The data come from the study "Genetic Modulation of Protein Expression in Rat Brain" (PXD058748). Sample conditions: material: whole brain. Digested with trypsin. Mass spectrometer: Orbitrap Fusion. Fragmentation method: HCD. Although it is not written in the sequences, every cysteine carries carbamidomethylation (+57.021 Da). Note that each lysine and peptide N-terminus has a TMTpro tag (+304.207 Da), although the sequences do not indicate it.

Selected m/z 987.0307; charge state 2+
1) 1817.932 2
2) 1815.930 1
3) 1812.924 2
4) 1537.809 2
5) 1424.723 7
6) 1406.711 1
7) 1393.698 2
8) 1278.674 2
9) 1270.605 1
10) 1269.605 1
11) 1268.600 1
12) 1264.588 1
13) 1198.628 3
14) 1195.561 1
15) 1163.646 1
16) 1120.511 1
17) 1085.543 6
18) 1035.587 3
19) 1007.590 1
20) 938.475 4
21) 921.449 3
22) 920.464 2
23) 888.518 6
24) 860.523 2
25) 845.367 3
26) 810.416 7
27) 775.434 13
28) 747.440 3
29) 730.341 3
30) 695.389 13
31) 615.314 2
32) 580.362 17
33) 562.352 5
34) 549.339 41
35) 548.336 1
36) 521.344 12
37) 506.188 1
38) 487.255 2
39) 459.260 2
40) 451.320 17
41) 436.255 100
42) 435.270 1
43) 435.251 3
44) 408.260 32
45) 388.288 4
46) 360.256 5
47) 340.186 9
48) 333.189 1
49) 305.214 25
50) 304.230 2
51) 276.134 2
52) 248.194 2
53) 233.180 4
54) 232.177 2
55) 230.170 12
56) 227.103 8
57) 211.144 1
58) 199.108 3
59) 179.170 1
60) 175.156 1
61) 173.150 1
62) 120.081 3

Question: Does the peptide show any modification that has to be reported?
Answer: None.

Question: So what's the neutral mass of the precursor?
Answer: Evaluating 2 × (m/z − 1.00728) gives 1972.047 Da.

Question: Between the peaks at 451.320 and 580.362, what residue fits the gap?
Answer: The match is glutamate (E): gap 129.042, residue mass 129.043.

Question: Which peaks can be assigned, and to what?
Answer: 451.320 = y1 +K; 580.362 = y2 +E; 695.389 = y3 +D; 810.416 = y4 +D; 938.475 = y5 +Q; 1085.543 = y6 +F; 1198.628 = y7 +L; 1424.723 = y9 +PE; 1537.809 = y10 +L; 436.255 = b1 +M; 549.339 = b2 +L; 775.434 = b4 +PE; 888.518 = b5 +L; 1035.587 = b6 +F; 1163.646 = b7 +Q; 1278.674 = b8 +D; 1393.698 = b9 +D; 562.352 = y2-H2O; 920.464 = y5-H2O; 921.449 = y5-NH3; 1406.711 = y9-H2O; 408.260 = a1; 521.344 = a2; 747.440 = a4; 860.523 = a5; 1007.590 = a6; 199.108 = PE-CO internal; 211.144 = LP internal; 227.103 = PE internal; 276.134 = FQ internal; 340.186 = LPE internal; 487.255 = PELF internal; 506.188 = FQDD internal; 615.314 = PELFQ internal; 730.341 = PELFQD internal; 120.081 = immonium F; 305.214 = intact tag

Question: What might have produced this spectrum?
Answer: MLPELFQDDEK, very high, 99%

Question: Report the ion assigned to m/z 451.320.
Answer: The ion at m/z 451.320 is y1, corresponding to the last residue (K), charge 1+.